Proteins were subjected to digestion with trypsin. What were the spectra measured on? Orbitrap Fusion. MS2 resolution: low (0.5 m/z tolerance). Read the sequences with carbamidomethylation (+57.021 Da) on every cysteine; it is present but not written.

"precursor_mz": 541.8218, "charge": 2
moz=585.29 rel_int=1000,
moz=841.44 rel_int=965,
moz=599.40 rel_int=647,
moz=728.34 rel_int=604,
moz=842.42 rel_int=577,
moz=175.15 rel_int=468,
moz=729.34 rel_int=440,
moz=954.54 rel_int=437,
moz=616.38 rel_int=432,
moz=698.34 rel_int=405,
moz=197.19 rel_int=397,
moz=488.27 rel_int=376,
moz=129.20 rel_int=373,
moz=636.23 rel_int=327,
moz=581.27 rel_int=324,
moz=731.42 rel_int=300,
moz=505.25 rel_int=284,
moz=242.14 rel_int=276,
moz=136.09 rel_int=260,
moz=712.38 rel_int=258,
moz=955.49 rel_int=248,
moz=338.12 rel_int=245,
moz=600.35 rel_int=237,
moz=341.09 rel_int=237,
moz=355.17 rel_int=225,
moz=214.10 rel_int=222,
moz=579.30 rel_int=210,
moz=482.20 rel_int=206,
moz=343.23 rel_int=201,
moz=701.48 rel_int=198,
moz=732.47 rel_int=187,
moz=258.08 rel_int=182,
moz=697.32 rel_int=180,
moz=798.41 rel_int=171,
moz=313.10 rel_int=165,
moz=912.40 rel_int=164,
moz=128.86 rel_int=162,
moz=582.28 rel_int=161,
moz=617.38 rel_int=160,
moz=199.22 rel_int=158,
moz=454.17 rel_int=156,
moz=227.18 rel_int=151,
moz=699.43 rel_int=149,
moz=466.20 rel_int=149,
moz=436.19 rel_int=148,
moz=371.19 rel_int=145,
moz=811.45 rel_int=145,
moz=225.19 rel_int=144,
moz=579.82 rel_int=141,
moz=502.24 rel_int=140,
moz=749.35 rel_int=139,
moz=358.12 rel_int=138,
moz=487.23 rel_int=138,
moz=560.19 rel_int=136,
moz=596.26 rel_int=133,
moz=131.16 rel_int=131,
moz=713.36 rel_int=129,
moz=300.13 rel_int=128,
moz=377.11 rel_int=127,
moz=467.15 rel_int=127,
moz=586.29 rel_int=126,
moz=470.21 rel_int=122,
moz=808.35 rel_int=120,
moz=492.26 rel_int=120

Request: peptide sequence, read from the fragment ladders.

The precursor appears at m/z 541.8218 with charge 2+; its neutral mass is 1081.629 Da.

y series, read from the C-terminus, starting from water plus a proton (19.018):
y1 175.15: +156.13 = R
y? 482.20: +307.05 = a gap that may be C(+57.02) + F, or C(+57.02) + M(+15.99) (this step gives no order)
y? 581.27: +99.07 = V
y? 728.34: +147.07 = F
y? 841.44: +113.10 = L/I
y? 954.54: +113.10 = L/I
Interval from the last y ion to the full peptide (MH+): 128.10 = K/Q

In the b series, reading runs from the N-terminus and begins at a proton (1.007):
b2 242.14: +241.13 = a gap that may be K/Q + L/I (this step gives no order)
b3 355.17: +113.03 = L/I
b4 502.24: +147.07 = F

Reading, N- to C-terminus: (K/Q)LLFV{307.05}R (unresolved stretches are given as masses). Leu and Ile weigh the same, so both are written L.

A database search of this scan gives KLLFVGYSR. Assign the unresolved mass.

Gap 307.05 -> GYS (307.117)
Total: 1081.628 Da calculated, 1081.629 Da from the precursor.

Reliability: 99%
Matched peaks: immonium Y (136.09), y1 (175.15), a2 (214.10), b2-NH3 (225.19), b2 (242.14), b3-NH3 (338.12), b3 (355.17), y4 (482.20), b4 (502.24), y5 (581.27), y5 isotope (582.28), y6 (728.34), y7 (841.44), y7 isotope (842.42), y8 (954.54), y8 isotope (955.49)